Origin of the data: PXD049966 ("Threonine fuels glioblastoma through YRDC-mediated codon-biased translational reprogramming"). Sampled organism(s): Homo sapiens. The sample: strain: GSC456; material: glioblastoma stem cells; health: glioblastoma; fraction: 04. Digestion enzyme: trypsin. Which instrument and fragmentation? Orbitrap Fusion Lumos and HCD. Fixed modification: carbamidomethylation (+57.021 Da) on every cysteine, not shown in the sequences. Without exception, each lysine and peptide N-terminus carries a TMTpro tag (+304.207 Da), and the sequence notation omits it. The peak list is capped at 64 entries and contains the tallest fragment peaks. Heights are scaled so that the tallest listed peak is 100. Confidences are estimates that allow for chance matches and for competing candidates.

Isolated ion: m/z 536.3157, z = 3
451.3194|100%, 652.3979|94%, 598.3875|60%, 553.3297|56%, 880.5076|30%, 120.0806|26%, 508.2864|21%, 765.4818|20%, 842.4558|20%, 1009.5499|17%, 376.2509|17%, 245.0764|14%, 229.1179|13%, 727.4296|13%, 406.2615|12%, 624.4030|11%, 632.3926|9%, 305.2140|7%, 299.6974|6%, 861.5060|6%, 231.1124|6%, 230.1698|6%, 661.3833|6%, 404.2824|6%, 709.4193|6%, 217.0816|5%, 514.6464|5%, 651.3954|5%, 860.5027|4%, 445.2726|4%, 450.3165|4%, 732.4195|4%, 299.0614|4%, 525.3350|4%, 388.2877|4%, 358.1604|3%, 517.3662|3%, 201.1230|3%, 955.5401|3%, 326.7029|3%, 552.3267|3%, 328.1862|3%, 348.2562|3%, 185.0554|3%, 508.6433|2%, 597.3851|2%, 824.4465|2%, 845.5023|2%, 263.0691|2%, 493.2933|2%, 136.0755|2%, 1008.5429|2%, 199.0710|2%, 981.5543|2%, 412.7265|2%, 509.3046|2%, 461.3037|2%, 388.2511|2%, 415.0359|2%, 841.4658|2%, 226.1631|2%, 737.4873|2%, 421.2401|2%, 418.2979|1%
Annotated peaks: y1 = 451.3194; b3 = 652.3979; y2 = 598.3875; b2 = 553.3297; b5 = 880.5076; immonium F = 120.0806; b4 = 765.4818; y4 = 842.4558; b6 = 1009.5499; DE internal = 245.0764; LD internal = 229.1179; y3 = 727.4296; b1 = 406.2615; a3 = 624.4030; cleaved tag = 305.2140; y2^2 = 299.6974; y3-H2O = 709.4193; DE-CO internal = 217.0816; a2 = 525.3350; LDE internal = 358.1604; LD-CO internal = 201.1230; y5 = 955.5401; VLD internal = 328.1862; y4-H2O = 824.4465; a6 = 981.5543; y4-H2O^2 = 412.7265; y1^2 = 226.1631; a4 = 737.4873
Leading candidate: TFVLDEFK (prob. 0.99)
Mods: only the fixed ones; Calculated mass: 1605.9263 Da; Mass error: -0.7 ppm; Share of listed intensity explained: 78%; Backbone bonds with an ion: 7 of 7; Observed mass: 1605.925 Da; Specificity: one end was not made by the enzyme; Residues whose order the peaks leave open: none